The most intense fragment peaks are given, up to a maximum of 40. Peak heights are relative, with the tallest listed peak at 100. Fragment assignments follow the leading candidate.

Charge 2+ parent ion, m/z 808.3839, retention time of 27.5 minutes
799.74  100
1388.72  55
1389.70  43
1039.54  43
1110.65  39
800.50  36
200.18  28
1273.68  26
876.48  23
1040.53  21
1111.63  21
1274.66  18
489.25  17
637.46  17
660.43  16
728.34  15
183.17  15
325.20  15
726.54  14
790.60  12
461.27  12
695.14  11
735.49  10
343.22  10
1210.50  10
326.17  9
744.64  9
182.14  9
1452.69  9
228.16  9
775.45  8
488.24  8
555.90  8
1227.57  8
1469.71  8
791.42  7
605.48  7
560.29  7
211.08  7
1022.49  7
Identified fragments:
660.43: y5
775.45: y6
876.48: y7
1039.54: y8
1110.65: y9
555.90: y9 2+
1273.68: y10
637.46: y10 2+
1388.72: y11
695.14: y11 2+
744.64: y12 2+
228.16: b2
343.22: b3
1227.57: b10
1022.49: y8-NH3
211.08: b2-NH3
325.20: b3-H2O
488.24: b4-H2O
489.25: b4-NH3
560.29: b5-NH3
1210.50: b10-NH3
605.48: b10-H2O 2+
1452.69: b12-NH3
726.54: b12-H2O 2+
200.18: a2
735.49: b12 2+ or y12-H2O 2+
799.74: precursor-H2O 2+
1040.53: y8 M+1
1111.63: y9 M+1
1274.66: y10 M+1
1389.70: y11 M+1
Likeliest peptide: QVDYAYTDRDLEK
Certainty: 99%
Runners-up: none found
Modified residues: none
Monoisotopic mass: 1614.7526 Da
Precursor error: +0.4 ppm
Share of listed intensity explained: 83%
Cleavages seen: 9 of 12
Observed mass: 1614.753 Da
Order taken from the database: R9-D10, L11-K13

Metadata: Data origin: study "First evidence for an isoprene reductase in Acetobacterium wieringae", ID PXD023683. Sample details: organism: enrichment culture (Acetobacterium wieringae and Comamonas sp.); material: cells; medium: H2/bicarbonate minimal medium; treatment: isoprene; time: 10 days. Digestion: trypsin. Instrument: Orbitrap Fusion Lumos; fragmentation: HCD. Expect fragment mass errors of up to 0.5 m/z.